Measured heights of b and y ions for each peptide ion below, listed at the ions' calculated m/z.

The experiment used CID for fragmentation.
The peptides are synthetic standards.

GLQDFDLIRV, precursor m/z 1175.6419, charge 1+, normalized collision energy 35
387.271: 2 (y(3))
414.198: 1 (b(4))
500.355: 63 (y(4))
561.267: 1 (b(5))
615.382: 4 (y(5))
676.294: 3 (b(6))
762.451: 100 (y(6))
789.378: 6 (b(7))
877.478: 7 (y(7))
902.462: 5 (b(8))
1005.536: 3 (y(8))
1058.563: 25 (b(9))
1118.620: 1 (y(9))

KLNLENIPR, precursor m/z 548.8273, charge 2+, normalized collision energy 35
175.119: 2 (y(1))
242.186: 6 (b(2))
250.153: 1 (y(4)^2)
272.172: 23 (y(2))
299.682: 1 (b(5)^2)
356.229: 3 (b(3))
371.216: 1 (y(6)^2)
385.256: 6 (y(3))
413.245: 1 (b(7)^2)
428.238: 1 (y(7)^2)
461.771: 1 (b(8)^2)
469.313: 5 (b(4))
484.780: 2 (y(8)^2)
499.299: 31 (y(4))
598.356: 8 (b(5))
628.341: 41 (y(5))
712.399: 2 (b(6))
741.425: 31 (y(6))
825.483: 16 (b(7))
855.468: 100 (y(7))
922.536: 2 (b(8))
968.552: 68 (y(8))

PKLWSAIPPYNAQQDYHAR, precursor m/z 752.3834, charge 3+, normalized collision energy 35
226.155: 2 (b(2))
246.156: 2 (y(2))
263.163: 1 (b(4)^2)
331.156: 2 (y(5)^2)
339.239: 6 (b(3))
342.197: 1 (b(6)^2)
383.215: 3 (y(3))
395.186: 2 (y(6)^2)
447.266: 3 (b(8)^2)
459.215: 3 (y(7)^2)
525.318: 6 (b(4))
546.278: 5 (y(4))
551.755: 7 (y(9)^2)
577.324: 6 (b(10)^2)
612.350: 7 (b(5))
633.286: 3 (y(10)^2)
634.345: 7 (b(11)^2)
661.305: 8 (y(5))
669.864: 10 (b(12)^2)
683.388: 9 (b(6))
730.339: 100 (y(12)^2)
786.881: 10 (y(13)^2)
789.364: 11 (y(6))
796.472: 34 (b(7))
822.400: 8 (y(14)^2)
865.916: 12 (y(15)^2)
893.524: 5 (b(8))
917.422: 7 (y(7))
936.968: 3 (b(16)^2)
988.460: 10 (y(8))
990.577: 7 (b(9))
1005.497: 8 (b(17)^2)
1015.498: 19 (y(17)^2)
1041.016: 9 (b(18)^2)
1079.545: 2 (y(18)^2)
1102.502: 6 (y(9))
1153.641: 2 (b(10))
1267.683: 1 (b(11))
1338.720: 1 (b(12))
1362.619: 1 (y(11))
1459.671: 7 (y(12))
1466.779: 1 (b(13))
1643.792: 1 (y(14))
1709.865: 1 (b(15))

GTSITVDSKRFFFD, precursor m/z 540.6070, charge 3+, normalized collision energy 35
159.076: 1 (b(2))
246.108: 1 (b(3))
281.113: 3 (y(2))
359.193: 2 (b(4))
366.179: 1 (y(5)^2)
428.182: 1 (y(3))
430.227: 1 (y(6)^2)
460.240: 4 (b(5))
473.743: 18 (y(7)^2)
523.285: 14 (b(10)^2)
531.256: 15 (y(8)^2)
559.309: 1 (b(6))
580.790: 9 (y(9)^2)
596.820: 1 (b(11)^2)
631.314: 42 (y(10)^2)
670.354: 4 (b(12)^2)
674.336: 1 (b(7))
687.856: 15 (y(11)^2)
731.351: 100 (y(5))
731.372: 100 (y(12)^2)
743.888: 11 (b(13)^2)
781.896: 1 (y(13)^2)
859.446: 1 (y(6))
946.478: 1 (y(7))

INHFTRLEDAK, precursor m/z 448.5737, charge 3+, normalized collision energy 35
147.113: 7 (y(1))
167.092: 1 (y(3)^2)
183.100: 4 (b(3)^2)
218.150: 19 (y(2))
228.134: 8 (b(2))
231.613: 1 (y(4)^2)
288.155: 3 (y(5)^2)
307.158: 1 (b(5)^2)
333.177: 1 (y(3))
365.193: 5 (b(3))
366.206: 1 (y(6)^2)
385.209: 3 (b(6)^2)
416.730: 7 (y(7)^2)
441.751: 24 (b(7)^2)
462.219: 1 (y(4))
490.264: 22 (y(8)^2)
506.272: 1 (b(8)^2)
512.262: 3 (b(4))
558.793: 100 (y(9)^2)
563.786: 60 (b(9)^2)
575.304: 1 (y(5))
599.304: 31 (b(10)^2)
613.309: 1 (b(5))
615.815: 34 (y(10)^2)
731.405: 1 (y(6))
769.410: 1 (b(6))
832.452: 1 (y(7))
882.494: 1 (b(7))
979.521: 1 (y(8))
1011.537: 1 (b(8))

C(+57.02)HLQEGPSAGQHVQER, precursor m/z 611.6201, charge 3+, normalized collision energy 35
175.119: 1 (y(1))
206.094: 1 (b(3)^2)
266.148: 1 (y(4)^2)
270.123: 1 (b(4)^2)
298.097: 28 (b(2))
304.162: 4 (y(2))
334.645: 11 (b(5)^2)
334.677: 11 (y(5)^2)
363.155: 1 (b(6)^2)
398.707: 1 (y(6)^2)
411.181: 22 (b(3))
427.217: 9 (y(7)^2)
432.220: 20 (y(3))
455.198: 4 (b(8)^2)
462.736: 10 (y(8)^2)
490.716: 3 (b(9)^2)
506.252: 4 (y(9)^2)
519.227: 6 (b(10)^2)
531.289: 21 (y(4))
539.240: 10 (b(4))
554.778: 20 (y(10)^2)
583.256: 60 (b(11)^2)
583.289: 60 (y(11)^2)
647.810: 32 (y(12)^2)
651.786: 15 (b(12)^2)
668.282: 34 (b(5))
668.347: 34 (y(5))
701.320: 8 (b(13)^2)
711.840: 12 (y(13)^2)
725.304: 6 (b(6))
765.349: 4 (b(14)^2)
768.382: 100 (y(14)^2)
796.406: 6 (y(6))
822.356: 2 (b(7))
829.871: 13 (b(15)^2)
853.427: 17 (y(7))
909.388: 4 (b(8))
924.465: 5 (y(8))
980.425: 2 (b(9))
1011.497: 3 (y(9))
1037.447: 3 (b(10))
1108.549: 2 (y(10))
1165.505: 4 (b(11))
1165.571: 4 (y(11))
1294.613: 1 (y(12))

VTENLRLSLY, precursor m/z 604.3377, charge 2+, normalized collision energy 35
182.081: 17 (y(1))
201.123: 10 (b(2))
295.165: 37 (y(2))
326.195: 1 (y(5)^2)
330.166: 2 (b(3))
357.201: 2 (b(6)^2)
382.197: 7 (y(3))
413.743: 5 (b(7)^2)
439.758: 5 (y(7)^2)
444.209: 4 (b(4))
457.259: 13 (b(8)^2)
495.281: 40 (y(4))
504.280: 7 (y(8)^2)
513.801: 100 (b(9)^2)
554.803: 15 (y(9)^2)
557.293: 12 (b(5))
651.382: 33 (y(5))
713.394: 38 (b(6))
764.466: 11 (y(6))
826.478: 28 (b(7))
878.509: 18 (y(7))
913.510: 61 (b(8))
1007.552: 36 (y(8))
1026.594: 67 (b(9))
1108.600: 5 (y(9))

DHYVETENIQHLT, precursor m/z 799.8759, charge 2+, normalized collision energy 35
233.150: 1 (y(2))
253.093: 44 (b(2))
363.201: 1 (y(6)^2)
370.208: 24 (y(3))
373.161: 1 (b(6)^2)
416.156: 99 (b(3))
427.722: 1 (y(7)^2)
437.682: 1 (b(7)^2)
478.246: 1 (y(8)^2)
494.704: 1 (b(8)^2)
498.267: 18 (y(4))
515.225: 45 (b(4))
542.767: 1 (y(9)^2)
551.246: 2 (b(9)^2)
592.301: 1 (y(10)^2)
611.351: 13 (y(5))
615.275: 1 (b(10)^2)
644.267: 46 (b(5))
673.833: 3 (y(11)^2)
725.394: 31 (y(6))
742.362: 35 (y(12)^2)
745.315: 14 (b(6))
854.437: 21 (y(7))
874.358: 22 (b(7))
955.484: 62 (y(8))
988.401: 25 (b(8))
1084.527: 100 (y(9))
1101.485: 52 (b(9))
1183.595: 92 (y(10))
1229.543: 62 (b(10))
1346.659: 82 (y(11))
1366.602: 4 (b(11))
1479.686: 1 (b(12))